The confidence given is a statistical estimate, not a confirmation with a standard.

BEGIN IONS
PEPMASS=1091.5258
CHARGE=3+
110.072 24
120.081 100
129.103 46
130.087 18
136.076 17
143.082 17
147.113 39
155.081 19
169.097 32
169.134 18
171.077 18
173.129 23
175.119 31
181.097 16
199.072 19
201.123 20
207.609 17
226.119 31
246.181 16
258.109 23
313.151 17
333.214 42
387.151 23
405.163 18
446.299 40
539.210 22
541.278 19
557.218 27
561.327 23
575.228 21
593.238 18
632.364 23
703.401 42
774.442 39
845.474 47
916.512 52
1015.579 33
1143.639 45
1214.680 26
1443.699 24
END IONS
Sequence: none found

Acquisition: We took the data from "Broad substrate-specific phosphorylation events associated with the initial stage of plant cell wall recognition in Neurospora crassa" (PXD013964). Species sampled: Neurospora crassa. Sample conditions: strain: FGSC 2489; genotype: wild type; medium: Vogel's salts, pre-grown on 2% sucrose; treatment: no carbon; time: 1 hour; extract: IMAC phosphopeptide enrichment. These spectra were measured on Q Exactive.